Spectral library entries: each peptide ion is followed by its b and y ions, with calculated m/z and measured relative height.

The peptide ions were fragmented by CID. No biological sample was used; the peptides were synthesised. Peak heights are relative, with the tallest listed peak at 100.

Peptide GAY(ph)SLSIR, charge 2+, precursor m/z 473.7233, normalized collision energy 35
175.119,22 (y1)|244.663,1 (y4²⁺)|288.203,35 (y2)|372.096,48 (b3)|
375.235,100 (y3)|409.694,10 (y6²⁺)|445.213,29 (y7²⁺)|459.128,17 (b4)|
488.319,27 (y4)|572.212,18 (b5)|575.351,64 (y5)|659.244,12 (b6)|
772.328,18 (b7)|818.381,96 (y6)

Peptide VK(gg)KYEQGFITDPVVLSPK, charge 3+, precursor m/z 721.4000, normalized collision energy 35
244.166,3 (y2)|272.179,2 (y5²⁺)|317.190,1 (b4²⁺)|321.713,1 (y6²⁺)|
331.198,12 (y3)|342.214,7 (b2)|370.239,8 (y7²⁺)|381.711,2 (b5²⁺)|
427.753,3 (y8²⁺)|444.282,3 (y4)|445.740,5 (b6²⁺)|470.309,6 (b3)|
474.251,6 (b7²⁺)|478.277,3 (y9²⁺)|534.819,8 (y10²⁺)|543.350,7 (y5)|
547.785,56 (b8²⁺)|604.327,100 (b9²⁺)|608.353,28 (y11²⁺)|633.372,9 (b4)|
636.864,9 (y12²⁺)|642.419,3 (y6)|654.851,31 (b10²⁺)|712.364,36 (b11²⁺)|
739.471,56 (y7)|762.414,6 (b5)|765.414,3 (y14²⁺)|810.425,7 (b13²⁺)|
846.946,5 (y15²⁺)|854.498,31 (y8)|859.959,9 (b14²⁺)|890.473,10 (b6)|
910.993,11 (y16²⁺)|916.501,22 (b15²⁺)|947.495,6 (b7)|955.546,100 (y9)|
960.017,11 (b16²⁺)|1008.544,2 (b17²⁺)|1032.062,4 (y17²⁺)|1068.630,40 (y10)|
1094.563,4 (b8)|1207.647,2 (b9)|1215.698,4 (y11)|1272.720,3 (y12)|
1423.722,1 (b11)

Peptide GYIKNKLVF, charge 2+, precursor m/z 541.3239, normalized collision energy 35
166.086,8 (y1)|221.092,24 (b2)|265.155,18 (y2)|334.176,13 (b3)|
374.739,4 (y6²⁺)|378.239,1 (y3)|409.250,13 (b7²⁺)|431.281,30 (y7²⁺)|
458.784,100 (b8²⁺)|462.271,3 (b4)|506.334,4 (y4)|512.813,5 (y8²⁺)|
576.314,5 (b5)|620.377,18 (y5)|704.409,14 (b6)|748.472,28 (y6)|
817.493,29 (b7)|861.556,9 (y7)|916.561,14 (b8)

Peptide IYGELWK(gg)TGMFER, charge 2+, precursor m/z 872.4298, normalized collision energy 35
277.155,1 (b2)|304.162,4 (y2)|334.176,3 (b3)|370.673,2 (y6²⁺)|
451.230,26 (y3)|463.219,16 (b4)|491.742,15 (y7²⁺)|502.764,4 (b7²⁺)|
553.287,3 (b8²⁺)|576.303,11 (b5)|582.270,21 (y4)|584.782,10 (y8²⁺)|
639.292,65 (y5)|641.324,12 (y9²⁺)|647.318,2 (b10²⁺)|705.845,10 (y10²⁺)|
734.356,44 (y11²⁺)|740.340,100 (y6)|762.382,16 (b6)|785.374,2 (b12²⁺)|
815.888,47 (y12²⁺)|982.477,89 (y7)|1004.520,49 (b7)|1105.568,23 (b8)|
1162.589,7 (b9)|1168.557,65 (y8)|1281.641,21 (y9)|1293.630,16 (b10)|
1410.683,5 (y10)|1440.698,5 (b11)|1467.705,8 (y11)|1569.741,17 (b12)

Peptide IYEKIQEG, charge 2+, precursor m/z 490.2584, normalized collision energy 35
205.082,3 (y2)|277.155,27 (b2)|333.140,3 (y3)|388.221,3 (b6²⁺)|
406.197,7 (b3)|433.716,7 (y7²⁺)|446.225,6 (y4)|452.742,40 (b7²⁺)|
534.292,3 (b4)|574.320,11 (y5)|647.376,5 (b5)|703.362,100 (y6)|
775.435,21 (b6)|866.425,16 (y7)

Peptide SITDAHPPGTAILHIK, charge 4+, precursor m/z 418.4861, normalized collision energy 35
201.123,5 (b2)|457.258,2 (y13³⁺)|490.940,100 (y14³⁺)|510.340,2 (y4)|
523.821,5 (y10²⁺)|627.870,1 (y12²⁺)

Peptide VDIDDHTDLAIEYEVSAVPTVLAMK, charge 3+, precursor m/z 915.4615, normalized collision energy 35
349.190,2 (y3)|462.274,4 (y4)|604.793,2 (b11²⁺)|662.391,2 (y6)|
669.315,3 (b12²⁺)|695.299,1 (b6)|704.381,2 (y13²⁺)|750.846,7 (b13²⁺)|
759.443,100 (y7)|815.368,41 (b14²⁺)|825.445,2 (y15²⁺)|858.512,82 (y8)|
860.963,8 (y16²⁺)|864.902,40 (b15²⁺)|929.549,38 (y9)|943.936,41 (b17²⁺)|
993.471,85 (b18²⁺)|1016.581,43 (y10)|1024.458,3 (b9)|1095.495,5 (b10)|
1115.649,14 (y11)|1142.055,8 (b21²⁺)|1198.597,8 (b22²⁺)|1208.579,10 (b11)|
1234.116,7 (b23²⁺)|1244.692,3 (y12)|1299.636,6 (b24²⁺)|1337.622,6 (b12)|
1407.755,1 (y13)|1500.685,1 (b13)|1629.728,2 (b14)

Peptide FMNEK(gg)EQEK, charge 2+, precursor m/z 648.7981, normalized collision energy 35
276.155,7 (y2)|279.116,22 (b2)|388.201,2 (y5²⁺)|393.159,8 (b3)|
404.214,15 (y3)|452.722,6 (y6²⁺)|509.744,76 (y7²⁺)|511.224,2 (b7²⁺)|
522.202,14 (b4)|533.257,45 (y4)|575.264,44 (y8²⁺)|575.745,2 (b8²⁺)|
764.340,20 (b5)|775.394,53 (y5)|893.382,15 (b6)|904.437,30 (y6)|
1018.480,100 (y7)|1021.441,15 (b7)|1149.521,7 (y8)|1150.483,29 (b8)

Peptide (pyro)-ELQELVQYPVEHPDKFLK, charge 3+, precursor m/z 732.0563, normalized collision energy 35
353.182,13 (b3)|442.753,2 (y7²⁺)|482.225,29 (b4)|535.360,2 (y4)|
595.309,28 (b5)|605.335,20 (y10²⁺)|686.867,44 (y11²⁺)|694.377,20 (b6)|
750.896,49 (y12²⁺)|800.430,100 (y13²⁺)|856.972,31 (y14²⁺)|921.493,29 (y15²⁺)|
967.986,1 (b16²⁺)|985.499,5 (b8)

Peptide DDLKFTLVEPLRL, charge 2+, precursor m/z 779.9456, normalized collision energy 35
288.203,2 (y2)|344.145,5 (b3)|472.240,7 (b4)|498.340,48 (y4)|
544.329,2 (y9²⁺)|608.377,29 (y10²⁺)|619.309,23 (b5)|627.382,51 (y5)|
636.348,2 (b11²⁺)|664.919,100 (y11²⁺)|714.398,22 (b12²⁺)|720.356,11 (b6)|
722.432,24 (y12²⁺)|726.451,48 (y6)|833.440,13 (b7)|839.535,27 (y7)|
932.509,16 (b8)|940.583,69 (y8)|1061.551,17 (b9)|1087.651,86 (y9)|
1215.746,5 (y10)|1271.688,1 (b11)

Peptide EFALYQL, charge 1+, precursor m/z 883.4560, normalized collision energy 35
260.160,3 (y2)|277.118,2 (b2)|348.155,4 (b3)|423.224,26 (y3)|
461.239,9 (b4)|536.308,11 (y4)|607.345,15 (y5)|624.303,74 (b5)|
752.361,100 (b6)|754.413,6 (y6)

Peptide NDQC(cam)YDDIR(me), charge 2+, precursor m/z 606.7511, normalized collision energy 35
189.135,14 (y1)|230.077,12 (b2)|302.219,77 (y2)|358.136,31 (b3)|
417.246,21 (y3)|428.187,3 (y6²⁺)|492.216,56 (y7²⁺)|518.166,34 (b4)|
532.273,50 (y4)|549.730,35 (y8²⁺)|681.230,11 (b5)|695.336,78 (y5)|
796.257,9 (b6)|855.367,100 (y6)|911.284,42 (b7)|983.425,27 (y7)|
1024.368,10 (b8)|1098.452,1 (y8)

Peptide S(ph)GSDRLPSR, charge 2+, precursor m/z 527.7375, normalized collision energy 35
175.119,3 (y1)|314.698,60 (y5²⁺)|359.204,21 (y3)|372.212,5 (y6²⁺)|
415.728,25 (y7²⁺)|444.238,100 (y8²⁺)|472.288,8 (y4)|583.187,5 (b5)|
696.271,12 (b6)|880.356,1 (b8)